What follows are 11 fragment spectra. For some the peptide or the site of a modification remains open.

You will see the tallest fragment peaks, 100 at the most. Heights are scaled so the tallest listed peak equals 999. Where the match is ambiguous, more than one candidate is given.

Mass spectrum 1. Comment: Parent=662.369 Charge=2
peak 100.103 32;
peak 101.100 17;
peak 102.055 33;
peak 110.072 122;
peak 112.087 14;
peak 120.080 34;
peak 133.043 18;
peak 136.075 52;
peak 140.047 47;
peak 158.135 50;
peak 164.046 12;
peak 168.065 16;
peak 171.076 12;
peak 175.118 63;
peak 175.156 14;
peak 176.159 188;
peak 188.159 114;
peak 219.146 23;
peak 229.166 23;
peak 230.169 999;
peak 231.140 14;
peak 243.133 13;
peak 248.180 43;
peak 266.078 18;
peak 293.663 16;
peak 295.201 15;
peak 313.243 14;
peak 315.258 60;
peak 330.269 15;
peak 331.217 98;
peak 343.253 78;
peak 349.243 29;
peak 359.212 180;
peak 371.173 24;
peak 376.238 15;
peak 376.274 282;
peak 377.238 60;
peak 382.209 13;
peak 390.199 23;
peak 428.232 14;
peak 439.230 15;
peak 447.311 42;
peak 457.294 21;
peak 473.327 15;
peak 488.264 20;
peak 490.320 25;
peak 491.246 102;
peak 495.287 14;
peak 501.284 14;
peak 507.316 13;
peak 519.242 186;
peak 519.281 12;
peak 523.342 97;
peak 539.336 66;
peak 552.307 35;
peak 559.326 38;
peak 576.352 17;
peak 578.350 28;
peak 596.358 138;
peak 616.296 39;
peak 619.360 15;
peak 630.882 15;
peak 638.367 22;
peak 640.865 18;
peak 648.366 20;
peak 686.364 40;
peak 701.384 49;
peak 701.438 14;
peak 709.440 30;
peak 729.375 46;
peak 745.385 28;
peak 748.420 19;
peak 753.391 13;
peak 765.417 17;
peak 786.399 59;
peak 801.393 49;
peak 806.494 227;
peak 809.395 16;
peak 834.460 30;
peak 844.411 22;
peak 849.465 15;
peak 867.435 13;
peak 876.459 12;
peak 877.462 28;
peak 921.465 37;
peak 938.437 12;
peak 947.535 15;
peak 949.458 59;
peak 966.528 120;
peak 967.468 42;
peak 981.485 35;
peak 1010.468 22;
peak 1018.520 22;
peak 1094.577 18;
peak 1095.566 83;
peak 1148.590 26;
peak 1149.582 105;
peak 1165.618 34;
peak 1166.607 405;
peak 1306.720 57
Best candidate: (tmt)-LNNDDFK(tmt)
Reliability: strong
Molecular formula: C53[13C]8H96N12[15N]2O18; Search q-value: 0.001; Protein match: non-specific serine/threonine protein kinase (NEMVEDRAFT_v1g10896, A7SW88)
Ions assigned: 376.27 y1, 523.34 y2, 638.37 y3, 753.39 y4, 867.44 y5, 981.49 y6, 491.25 y6^2+, 343.25 b1, 457.29 b2, 686.36 b4, 801.39 b5, 315.26 a1, 120.08 immonium F, 230.17 whole tag

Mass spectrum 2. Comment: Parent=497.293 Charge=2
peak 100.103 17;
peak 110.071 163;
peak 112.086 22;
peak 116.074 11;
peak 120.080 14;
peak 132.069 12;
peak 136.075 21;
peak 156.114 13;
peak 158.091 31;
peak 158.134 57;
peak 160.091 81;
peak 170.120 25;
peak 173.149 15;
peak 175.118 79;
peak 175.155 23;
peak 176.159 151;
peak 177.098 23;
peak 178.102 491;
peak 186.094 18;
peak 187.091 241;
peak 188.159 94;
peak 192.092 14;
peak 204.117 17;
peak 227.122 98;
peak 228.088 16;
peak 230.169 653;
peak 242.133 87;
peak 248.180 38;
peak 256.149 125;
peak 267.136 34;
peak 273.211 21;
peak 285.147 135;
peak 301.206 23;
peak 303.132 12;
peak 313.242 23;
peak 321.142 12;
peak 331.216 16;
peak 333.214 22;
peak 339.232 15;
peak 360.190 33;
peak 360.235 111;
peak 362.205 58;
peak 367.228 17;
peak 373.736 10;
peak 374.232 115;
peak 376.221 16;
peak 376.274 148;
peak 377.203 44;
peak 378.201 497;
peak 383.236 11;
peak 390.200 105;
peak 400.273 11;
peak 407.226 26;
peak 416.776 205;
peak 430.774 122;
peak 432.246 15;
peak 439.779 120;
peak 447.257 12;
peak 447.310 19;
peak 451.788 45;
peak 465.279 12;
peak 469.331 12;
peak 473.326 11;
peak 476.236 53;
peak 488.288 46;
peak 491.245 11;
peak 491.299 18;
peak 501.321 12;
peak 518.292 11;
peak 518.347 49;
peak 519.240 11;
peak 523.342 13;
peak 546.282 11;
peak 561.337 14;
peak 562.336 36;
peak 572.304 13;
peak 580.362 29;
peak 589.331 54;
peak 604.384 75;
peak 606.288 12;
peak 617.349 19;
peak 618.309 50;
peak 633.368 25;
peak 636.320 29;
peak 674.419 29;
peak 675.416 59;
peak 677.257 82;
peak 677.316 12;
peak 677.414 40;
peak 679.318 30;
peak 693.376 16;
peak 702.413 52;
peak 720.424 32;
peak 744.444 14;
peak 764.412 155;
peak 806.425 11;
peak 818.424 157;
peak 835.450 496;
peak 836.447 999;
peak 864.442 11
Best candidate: no peptide assigned

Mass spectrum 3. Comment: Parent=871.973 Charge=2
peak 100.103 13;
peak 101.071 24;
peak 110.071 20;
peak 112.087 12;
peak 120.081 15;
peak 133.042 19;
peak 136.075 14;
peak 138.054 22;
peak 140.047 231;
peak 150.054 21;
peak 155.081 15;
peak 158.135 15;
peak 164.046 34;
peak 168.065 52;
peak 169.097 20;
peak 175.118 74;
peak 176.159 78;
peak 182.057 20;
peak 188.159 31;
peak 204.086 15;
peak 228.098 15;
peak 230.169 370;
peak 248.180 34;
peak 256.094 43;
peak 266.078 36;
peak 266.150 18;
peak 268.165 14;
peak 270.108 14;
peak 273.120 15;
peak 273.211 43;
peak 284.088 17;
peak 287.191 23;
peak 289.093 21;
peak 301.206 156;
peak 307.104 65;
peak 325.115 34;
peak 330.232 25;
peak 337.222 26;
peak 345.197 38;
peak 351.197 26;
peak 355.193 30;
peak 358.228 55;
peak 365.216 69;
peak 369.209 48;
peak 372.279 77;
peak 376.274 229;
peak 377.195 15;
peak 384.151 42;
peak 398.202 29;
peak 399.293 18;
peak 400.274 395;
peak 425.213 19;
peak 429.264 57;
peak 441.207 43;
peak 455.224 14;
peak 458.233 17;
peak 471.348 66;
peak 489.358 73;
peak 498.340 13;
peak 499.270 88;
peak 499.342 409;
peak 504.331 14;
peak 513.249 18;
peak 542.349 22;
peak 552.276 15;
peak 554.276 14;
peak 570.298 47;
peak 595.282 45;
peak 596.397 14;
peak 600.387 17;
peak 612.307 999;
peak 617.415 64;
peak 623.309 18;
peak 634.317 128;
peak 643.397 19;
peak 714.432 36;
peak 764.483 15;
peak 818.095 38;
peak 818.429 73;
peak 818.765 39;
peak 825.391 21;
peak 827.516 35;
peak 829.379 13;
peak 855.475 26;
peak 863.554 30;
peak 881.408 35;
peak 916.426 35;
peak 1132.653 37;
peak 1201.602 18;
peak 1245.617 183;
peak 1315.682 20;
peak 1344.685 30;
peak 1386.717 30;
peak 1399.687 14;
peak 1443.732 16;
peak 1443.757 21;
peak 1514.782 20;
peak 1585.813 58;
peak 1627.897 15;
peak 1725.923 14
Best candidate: (tmt)-QAITAIPANQEAMR
Reliability: weak
Ions assigned: 175.12 y1, 377.20 y3, 916.43 y8, 1201.60 y11, 358.23 b1, 429.26 b2, 542.35 b3, 643.40 b4, 714.43 b5, 827.52 b6, 330.23 a1, 101.07 immonium Q, 112.09 immonium R-NH3, 230.17 whole tag

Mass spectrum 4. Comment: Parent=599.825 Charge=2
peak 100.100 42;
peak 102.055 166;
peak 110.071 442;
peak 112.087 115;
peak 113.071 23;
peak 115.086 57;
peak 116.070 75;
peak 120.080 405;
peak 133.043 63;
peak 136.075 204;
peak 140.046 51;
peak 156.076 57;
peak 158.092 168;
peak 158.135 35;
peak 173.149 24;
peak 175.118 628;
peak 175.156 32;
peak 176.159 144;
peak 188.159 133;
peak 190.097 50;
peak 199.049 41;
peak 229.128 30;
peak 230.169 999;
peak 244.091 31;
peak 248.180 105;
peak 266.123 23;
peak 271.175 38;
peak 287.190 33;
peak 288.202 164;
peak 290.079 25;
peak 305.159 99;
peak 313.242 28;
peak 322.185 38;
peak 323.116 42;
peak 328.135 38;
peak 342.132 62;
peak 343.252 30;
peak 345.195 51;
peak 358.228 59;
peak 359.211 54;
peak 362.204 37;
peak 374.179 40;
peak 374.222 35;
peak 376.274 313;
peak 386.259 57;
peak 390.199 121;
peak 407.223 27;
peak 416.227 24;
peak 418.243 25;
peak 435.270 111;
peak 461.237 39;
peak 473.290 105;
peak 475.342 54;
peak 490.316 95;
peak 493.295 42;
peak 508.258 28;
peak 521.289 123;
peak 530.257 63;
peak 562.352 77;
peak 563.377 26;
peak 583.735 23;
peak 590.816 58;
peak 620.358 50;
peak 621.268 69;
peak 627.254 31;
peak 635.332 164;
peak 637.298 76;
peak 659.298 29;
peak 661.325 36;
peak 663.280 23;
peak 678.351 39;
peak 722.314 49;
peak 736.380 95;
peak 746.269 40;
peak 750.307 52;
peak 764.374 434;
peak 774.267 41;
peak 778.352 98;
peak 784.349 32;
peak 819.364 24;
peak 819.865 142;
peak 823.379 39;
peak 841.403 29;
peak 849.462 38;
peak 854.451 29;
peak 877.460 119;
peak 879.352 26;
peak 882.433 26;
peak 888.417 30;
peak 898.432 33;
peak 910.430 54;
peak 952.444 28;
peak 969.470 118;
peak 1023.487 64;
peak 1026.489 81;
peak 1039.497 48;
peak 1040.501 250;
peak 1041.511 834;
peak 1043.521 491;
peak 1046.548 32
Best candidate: no confident match

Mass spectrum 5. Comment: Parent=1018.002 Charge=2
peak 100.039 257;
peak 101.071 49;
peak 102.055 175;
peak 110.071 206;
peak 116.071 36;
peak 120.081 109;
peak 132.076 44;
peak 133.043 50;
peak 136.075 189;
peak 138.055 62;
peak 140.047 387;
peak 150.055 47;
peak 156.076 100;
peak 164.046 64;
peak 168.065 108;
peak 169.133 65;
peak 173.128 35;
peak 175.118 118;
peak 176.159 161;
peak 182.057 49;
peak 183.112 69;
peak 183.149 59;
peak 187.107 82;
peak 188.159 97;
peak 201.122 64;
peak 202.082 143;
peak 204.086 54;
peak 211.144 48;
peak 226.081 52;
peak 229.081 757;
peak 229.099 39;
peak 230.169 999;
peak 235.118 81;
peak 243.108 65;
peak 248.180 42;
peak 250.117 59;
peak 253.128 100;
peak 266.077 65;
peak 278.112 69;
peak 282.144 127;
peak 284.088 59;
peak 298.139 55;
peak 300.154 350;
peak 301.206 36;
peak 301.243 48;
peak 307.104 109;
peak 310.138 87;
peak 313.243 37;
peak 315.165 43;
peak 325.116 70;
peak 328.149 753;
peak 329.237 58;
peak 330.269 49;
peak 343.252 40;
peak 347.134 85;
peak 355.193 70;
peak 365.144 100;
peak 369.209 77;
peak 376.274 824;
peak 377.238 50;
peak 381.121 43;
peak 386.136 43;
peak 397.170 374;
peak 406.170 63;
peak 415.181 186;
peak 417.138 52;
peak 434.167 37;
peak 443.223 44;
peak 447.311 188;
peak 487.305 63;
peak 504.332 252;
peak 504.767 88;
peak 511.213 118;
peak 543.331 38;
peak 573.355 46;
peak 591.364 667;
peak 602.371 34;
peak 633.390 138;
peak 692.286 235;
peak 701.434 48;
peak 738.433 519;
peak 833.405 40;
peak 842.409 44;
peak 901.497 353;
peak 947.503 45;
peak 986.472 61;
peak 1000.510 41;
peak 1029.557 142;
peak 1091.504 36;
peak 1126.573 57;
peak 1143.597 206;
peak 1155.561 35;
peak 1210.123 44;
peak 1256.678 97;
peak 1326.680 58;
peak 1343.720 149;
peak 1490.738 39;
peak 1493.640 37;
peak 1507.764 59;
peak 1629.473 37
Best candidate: (ac)-GEVSNYSLNQYFSQK(tmt)
Reliability: very strong
Molecular formula: C88[13C]4H136N21[15N]O30; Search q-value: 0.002; Protein match: Mab21-like 2 (NEMVEDRAFT_v1g242056, A7S0T1)
Ions assigned: 376.27 y1, 504.33 y2, 591.36 y3, 738.43 y4, 901.50 y5, 1029.56 y6, 1143.60 y7, 1256.68 y8, 1343.72 y9, 100.04 b1, 229.08 b2, 328.15 b3, 415.18 b4, 692.29 b6, 487.31 y2-NH3, 573.36 y3-H2O, 1126.57 y7-NH3, 1326.68 y9-NH3, 310.14 b3-H2O, 397.17 b4-H2O, 511.21 b5-H2O, 300.15 a3, 173.13 int SL-CO, 183.11 int SL-H2O, 187.11 int VS, 201.12 int SL, 202.08 int SN, 243.11 int NQ, 250.12 int NY-CO, 278.11 int NY, 315.17 int SLN, 347.13 int SNY-H2O, 365.14 int SNY, 406.17 int NQY, 443.22 int SLNQ, 101.07 immonium Q, 102.06 immonium E, 120.08 immonium F, 136.08 immonium Y, 230.17 whole tag

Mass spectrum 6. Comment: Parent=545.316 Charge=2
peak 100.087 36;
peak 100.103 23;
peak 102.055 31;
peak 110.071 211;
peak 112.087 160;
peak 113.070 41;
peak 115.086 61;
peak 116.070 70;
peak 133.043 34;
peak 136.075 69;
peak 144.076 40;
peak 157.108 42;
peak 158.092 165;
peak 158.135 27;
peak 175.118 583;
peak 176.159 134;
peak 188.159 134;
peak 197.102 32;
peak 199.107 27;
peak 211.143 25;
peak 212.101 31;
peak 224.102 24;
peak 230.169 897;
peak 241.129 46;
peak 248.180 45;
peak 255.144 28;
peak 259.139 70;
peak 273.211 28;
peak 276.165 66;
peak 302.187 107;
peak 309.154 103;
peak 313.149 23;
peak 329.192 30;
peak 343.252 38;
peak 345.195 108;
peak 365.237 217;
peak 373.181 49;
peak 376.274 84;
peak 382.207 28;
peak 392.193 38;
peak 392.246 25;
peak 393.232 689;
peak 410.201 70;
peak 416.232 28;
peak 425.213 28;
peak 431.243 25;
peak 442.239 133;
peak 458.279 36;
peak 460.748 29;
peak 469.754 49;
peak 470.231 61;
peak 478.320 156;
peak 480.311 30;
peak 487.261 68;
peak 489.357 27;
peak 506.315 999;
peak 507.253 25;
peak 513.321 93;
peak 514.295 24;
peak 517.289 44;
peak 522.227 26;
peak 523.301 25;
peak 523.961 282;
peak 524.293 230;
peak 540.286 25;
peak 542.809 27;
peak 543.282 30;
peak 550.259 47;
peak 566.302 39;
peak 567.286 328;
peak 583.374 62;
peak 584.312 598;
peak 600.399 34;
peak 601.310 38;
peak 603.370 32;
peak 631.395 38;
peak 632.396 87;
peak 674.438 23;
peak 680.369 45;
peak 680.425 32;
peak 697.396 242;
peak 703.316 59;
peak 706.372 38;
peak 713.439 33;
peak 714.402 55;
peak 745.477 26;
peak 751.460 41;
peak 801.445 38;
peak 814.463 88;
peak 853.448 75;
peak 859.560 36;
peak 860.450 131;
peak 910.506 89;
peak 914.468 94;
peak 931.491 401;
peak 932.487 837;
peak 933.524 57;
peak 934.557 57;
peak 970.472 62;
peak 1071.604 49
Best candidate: (tmt)-YLPPNTR
Reliability: weak
Ions assigned: 175.12 y1, 276.17 y2, 487.26 y4, 584.31 y5, 697.40 y6, 393.23 b1, 506.32 b2, 603.37 b3, 814.46 b5, 157.11 y1-H2O, 158.09 y1-NH3, 259.14 y2-NH3, 373.18 y3-NH3, 470.23 y4-NH3, 566.30 y5-H2O, 567.29 y5-NH3, 680.37 y6-NH3, 365.24 a1, 478.32 a2, 211.14 int LP, 212.10 int PN, 309.15 int PPN, 313.15 int PNT, 410.20 int PPNT, 112.09 immonium R-NH3, 136.08 immonium Y, 230.17 whole tag

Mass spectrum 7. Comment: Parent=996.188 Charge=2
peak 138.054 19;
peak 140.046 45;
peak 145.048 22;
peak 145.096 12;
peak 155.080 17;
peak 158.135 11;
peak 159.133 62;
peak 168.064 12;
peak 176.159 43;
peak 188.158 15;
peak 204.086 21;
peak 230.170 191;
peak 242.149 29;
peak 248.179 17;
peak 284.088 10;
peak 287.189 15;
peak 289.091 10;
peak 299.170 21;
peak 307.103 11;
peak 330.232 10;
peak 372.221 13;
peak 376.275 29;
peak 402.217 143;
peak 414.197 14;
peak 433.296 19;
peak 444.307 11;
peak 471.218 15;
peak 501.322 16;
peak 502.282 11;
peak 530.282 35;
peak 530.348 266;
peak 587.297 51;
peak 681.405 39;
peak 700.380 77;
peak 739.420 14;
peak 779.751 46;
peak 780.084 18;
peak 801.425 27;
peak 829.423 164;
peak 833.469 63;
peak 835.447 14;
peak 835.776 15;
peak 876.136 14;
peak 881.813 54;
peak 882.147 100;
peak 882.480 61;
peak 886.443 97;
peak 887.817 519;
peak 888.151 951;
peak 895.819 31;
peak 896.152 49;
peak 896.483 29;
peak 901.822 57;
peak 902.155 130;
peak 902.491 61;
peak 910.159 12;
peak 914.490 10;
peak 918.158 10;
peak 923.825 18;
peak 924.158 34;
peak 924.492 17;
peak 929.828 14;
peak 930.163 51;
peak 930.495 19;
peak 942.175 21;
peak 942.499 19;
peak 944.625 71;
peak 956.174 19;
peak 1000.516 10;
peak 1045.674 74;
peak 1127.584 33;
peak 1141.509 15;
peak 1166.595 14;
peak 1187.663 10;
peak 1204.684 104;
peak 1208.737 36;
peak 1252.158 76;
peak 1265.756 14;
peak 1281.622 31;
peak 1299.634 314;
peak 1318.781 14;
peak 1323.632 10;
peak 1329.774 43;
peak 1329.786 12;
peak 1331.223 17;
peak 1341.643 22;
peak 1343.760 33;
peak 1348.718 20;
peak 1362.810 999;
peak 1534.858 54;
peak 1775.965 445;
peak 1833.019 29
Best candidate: unassigned

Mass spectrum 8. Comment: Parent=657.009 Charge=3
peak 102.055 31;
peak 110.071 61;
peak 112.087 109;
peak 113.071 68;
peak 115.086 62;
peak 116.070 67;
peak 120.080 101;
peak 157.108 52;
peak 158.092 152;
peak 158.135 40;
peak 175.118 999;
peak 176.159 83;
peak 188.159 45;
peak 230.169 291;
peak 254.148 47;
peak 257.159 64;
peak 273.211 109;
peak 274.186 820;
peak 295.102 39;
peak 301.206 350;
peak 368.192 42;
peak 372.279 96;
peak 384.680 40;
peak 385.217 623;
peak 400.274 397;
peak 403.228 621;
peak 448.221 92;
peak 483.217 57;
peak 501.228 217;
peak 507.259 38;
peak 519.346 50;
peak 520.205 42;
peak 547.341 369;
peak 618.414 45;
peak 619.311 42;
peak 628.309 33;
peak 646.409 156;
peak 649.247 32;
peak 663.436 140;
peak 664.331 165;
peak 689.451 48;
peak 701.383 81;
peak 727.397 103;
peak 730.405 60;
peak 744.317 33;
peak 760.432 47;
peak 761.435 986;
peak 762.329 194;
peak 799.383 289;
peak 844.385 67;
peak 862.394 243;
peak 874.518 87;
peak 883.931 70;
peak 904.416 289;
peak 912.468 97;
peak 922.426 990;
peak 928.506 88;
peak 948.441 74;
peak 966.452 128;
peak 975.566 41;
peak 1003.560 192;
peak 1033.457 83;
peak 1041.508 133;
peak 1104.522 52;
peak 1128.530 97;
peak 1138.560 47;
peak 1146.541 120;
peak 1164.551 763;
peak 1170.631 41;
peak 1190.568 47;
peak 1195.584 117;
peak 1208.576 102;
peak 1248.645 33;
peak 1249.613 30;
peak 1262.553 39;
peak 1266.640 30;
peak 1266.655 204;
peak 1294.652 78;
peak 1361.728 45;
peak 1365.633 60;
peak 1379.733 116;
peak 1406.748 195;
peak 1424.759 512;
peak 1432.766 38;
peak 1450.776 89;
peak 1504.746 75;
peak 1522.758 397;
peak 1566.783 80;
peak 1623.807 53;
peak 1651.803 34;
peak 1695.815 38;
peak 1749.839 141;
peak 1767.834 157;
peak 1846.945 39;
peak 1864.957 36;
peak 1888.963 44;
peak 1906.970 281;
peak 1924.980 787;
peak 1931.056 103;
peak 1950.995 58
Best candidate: unknown

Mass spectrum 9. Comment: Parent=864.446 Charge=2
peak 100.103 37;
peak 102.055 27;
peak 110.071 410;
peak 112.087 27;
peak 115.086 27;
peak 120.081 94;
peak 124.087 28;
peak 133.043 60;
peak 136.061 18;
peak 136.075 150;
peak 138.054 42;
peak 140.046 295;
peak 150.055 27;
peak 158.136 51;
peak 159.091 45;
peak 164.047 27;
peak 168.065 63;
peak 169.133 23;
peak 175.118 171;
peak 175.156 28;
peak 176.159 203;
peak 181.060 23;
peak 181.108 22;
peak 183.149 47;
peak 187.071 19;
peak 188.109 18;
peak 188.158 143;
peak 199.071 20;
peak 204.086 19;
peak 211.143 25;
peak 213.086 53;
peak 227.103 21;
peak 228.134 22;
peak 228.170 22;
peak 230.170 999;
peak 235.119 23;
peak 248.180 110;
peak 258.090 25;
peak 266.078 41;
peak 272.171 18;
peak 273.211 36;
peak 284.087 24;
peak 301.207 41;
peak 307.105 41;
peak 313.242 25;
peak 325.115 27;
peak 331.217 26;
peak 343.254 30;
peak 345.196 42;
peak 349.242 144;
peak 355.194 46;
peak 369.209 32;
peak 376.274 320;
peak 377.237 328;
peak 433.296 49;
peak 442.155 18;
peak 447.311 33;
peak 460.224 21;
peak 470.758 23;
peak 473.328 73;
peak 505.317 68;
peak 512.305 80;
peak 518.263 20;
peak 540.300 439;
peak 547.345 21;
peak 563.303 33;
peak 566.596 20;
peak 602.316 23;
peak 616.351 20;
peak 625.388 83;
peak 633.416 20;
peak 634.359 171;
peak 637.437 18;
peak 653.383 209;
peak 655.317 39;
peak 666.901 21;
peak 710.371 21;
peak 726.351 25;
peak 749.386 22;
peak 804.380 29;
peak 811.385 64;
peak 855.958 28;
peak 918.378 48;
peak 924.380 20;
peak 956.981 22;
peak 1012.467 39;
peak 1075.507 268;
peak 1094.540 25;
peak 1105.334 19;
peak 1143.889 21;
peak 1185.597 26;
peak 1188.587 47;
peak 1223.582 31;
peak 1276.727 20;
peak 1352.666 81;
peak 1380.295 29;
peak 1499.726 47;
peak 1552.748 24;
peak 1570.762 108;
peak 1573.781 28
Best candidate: (tmt)-FYLPDNDEEK(tmt)
Reliability: strong
Molecular formula: C73[13C]8H120N14[15N]2O25; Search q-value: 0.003; Protein match: Surfeit 6 (NEMVEDRAFT_v1g247520, A7SUQ1)
Ions assigned: 376.27 y1, 505.32 y2, 634.36 y3, 749.39 y4, 1075.51 y7, 1188.59 y8, 377.24 b1, 540.30 b2, 653.38 b3, 1094.54 b7, 1223.58 b8, 616.35 y3-H2O, 349.24 a1, 512.31 a2, 625.39 a3, 442.16 int PDND, 102.06 immonium E, 120.08 immonium F, 136.08 immonium Y, 230.17 whole tag

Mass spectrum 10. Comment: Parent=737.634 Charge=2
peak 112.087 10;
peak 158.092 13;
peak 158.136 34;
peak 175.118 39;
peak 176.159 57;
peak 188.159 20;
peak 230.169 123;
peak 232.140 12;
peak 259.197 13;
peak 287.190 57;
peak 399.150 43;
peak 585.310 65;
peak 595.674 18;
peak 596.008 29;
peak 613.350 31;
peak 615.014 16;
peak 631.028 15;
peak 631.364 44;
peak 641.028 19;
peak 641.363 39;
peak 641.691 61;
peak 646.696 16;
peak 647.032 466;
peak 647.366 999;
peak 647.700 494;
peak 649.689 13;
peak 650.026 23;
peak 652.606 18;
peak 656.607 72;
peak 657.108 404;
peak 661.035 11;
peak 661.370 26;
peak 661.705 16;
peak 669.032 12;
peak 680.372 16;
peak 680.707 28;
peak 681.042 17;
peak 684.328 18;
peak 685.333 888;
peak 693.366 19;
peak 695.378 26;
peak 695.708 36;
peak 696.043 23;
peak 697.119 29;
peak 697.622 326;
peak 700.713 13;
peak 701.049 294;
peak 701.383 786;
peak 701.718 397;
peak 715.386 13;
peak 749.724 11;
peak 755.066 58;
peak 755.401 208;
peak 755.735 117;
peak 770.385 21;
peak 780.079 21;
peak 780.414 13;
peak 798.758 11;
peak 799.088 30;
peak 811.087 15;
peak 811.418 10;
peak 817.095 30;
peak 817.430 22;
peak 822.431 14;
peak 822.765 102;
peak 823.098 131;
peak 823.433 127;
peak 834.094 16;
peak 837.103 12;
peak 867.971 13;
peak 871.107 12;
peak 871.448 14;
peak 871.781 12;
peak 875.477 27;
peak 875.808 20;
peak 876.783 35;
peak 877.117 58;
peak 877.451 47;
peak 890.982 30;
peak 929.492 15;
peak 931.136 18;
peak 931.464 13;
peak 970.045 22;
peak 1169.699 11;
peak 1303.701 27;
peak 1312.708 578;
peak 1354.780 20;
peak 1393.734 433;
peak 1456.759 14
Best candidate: not identified

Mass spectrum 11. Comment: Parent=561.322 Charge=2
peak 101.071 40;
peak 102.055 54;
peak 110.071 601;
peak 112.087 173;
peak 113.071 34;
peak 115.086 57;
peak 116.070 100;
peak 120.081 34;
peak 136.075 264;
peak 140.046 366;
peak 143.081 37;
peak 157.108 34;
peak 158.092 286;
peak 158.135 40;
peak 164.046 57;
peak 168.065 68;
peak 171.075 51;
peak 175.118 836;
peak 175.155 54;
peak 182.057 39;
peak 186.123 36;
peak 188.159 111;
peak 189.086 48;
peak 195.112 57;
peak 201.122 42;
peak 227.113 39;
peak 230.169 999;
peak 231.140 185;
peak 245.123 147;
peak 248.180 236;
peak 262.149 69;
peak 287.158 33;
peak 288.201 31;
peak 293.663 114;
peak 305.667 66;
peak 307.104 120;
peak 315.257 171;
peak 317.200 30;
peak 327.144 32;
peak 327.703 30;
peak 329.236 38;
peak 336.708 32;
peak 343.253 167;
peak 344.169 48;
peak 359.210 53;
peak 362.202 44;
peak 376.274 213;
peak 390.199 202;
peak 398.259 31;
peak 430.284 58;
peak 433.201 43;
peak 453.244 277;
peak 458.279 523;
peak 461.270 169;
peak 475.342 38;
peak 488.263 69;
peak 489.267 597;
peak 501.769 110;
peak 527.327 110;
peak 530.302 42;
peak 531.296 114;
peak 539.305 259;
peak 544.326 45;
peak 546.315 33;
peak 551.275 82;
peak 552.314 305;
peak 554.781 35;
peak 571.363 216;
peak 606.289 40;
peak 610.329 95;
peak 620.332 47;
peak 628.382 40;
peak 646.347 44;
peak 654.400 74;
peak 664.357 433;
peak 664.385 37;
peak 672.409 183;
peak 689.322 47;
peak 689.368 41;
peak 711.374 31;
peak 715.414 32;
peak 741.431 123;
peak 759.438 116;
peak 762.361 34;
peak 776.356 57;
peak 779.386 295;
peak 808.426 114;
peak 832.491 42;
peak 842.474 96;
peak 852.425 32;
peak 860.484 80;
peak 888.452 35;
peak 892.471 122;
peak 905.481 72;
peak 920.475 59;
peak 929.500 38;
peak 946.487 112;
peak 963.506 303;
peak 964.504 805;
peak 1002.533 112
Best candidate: (tmt)-IDITSTSR
Reliability: strong
Molecular formula: C44[13C]4H85N12[15N]O17; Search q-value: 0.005
Ions assigned: 175.12 y1, 262.15 y2, 551.28 y5, 664.36 y6, 779.39 y7, 390.20 y7^2+, 343.25 b1, 458.28 b2, 571.36 b3, 672.41 b4, 759.44 b5, 860.48 b6, 157.11 y1-H2O, 158.09 y1-NH3, 245.12 y2-NH3, 433.20 y4-NH3, 646.35 y6-H2O, 762.36 y7-NH3, 654.40 b4-H2O, 741.43 b5-H2O, 842.47 b6-H2O, 315.26 a1, 430.28 a2, 832.49 a6, 552.31 parent-H2O^2+, 112.09 immonium R-NH3, 230.17 whole tag

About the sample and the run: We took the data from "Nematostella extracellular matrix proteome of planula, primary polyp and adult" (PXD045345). Organism of origin: Nematostella vectensis. The digesting enzyme was trypsin. Tandem mass spectra were obtained on Q Exactive.